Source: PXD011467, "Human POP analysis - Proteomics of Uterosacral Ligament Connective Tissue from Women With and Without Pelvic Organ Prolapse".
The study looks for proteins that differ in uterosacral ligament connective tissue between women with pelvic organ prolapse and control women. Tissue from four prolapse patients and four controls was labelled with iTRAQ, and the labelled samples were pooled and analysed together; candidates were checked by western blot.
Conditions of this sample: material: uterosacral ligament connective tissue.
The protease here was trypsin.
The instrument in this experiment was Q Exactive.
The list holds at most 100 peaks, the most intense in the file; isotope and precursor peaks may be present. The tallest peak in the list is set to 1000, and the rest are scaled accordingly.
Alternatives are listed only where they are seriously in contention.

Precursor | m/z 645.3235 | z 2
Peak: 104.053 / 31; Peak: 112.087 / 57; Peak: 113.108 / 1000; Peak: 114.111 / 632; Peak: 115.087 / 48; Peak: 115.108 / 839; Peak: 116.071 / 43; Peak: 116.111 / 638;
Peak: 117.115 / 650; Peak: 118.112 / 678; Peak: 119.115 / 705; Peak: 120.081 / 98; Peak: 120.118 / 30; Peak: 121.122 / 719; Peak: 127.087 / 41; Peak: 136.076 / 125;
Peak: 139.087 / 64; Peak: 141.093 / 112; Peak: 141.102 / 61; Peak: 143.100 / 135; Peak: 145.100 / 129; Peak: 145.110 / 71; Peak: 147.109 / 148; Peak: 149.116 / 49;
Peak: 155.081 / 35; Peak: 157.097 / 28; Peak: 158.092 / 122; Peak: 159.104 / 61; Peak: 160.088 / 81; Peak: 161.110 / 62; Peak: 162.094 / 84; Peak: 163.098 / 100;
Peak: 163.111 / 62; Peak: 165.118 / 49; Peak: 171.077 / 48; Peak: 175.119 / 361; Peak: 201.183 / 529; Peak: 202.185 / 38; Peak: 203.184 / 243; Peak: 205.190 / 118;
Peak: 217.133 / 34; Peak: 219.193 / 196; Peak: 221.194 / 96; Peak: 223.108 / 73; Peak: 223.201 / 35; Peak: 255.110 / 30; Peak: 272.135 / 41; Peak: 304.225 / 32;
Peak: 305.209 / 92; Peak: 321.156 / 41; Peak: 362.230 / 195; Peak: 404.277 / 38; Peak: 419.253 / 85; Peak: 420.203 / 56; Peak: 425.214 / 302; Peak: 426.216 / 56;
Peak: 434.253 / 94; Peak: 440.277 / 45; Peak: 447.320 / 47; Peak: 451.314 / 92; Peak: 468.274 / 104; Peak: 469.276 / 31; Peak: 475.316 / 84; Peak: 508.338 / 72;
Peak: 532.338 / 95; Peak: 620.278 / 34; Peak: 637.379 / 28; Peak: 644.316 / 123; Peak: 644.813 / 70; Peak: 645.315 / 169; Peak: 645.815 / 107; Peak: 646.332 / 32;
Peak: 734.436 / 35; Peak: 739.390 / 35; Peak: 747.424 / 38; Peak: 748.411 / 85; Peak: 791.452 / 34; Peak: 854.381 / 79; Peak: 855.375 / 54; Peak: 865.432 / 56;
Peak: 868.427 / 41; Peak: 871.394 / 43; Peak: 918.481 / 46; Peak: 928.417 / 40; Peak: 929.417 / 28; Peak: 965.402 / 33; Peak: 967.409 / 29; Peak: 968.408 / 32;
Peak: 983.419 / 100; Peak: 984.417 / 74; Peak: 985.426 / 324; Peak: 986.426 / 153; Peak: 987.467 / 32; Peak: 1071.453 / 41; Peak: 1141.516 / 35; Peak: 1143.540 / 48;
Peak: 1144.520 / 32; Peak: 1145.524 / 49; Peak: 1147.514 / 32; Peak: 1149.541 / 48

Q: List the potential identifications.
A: (itraq8)-GGPFSDSYR
Reliability: near certain, 98%

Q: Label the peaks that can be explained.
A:
ion	m/z
imm R-NH3	112.09
reporter	113.11
reporter	114.11
reporter	115.11
reporter	116.11
reporter	117.12
reporter	118.11
reporter	119.12
reporter	120.12
reporter	121.12
imm Y	136.08
y1-NH3	158.09
y1	175.12
y2-NH3	321.16
b1	362.23
b2	419.25
y3	425.21
y3 iso1	426.22
b6	865.43
y7	871.39
y8	928.42
y8 iso1	929.42

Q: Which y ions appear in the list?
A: y1, y3, y7 and y8.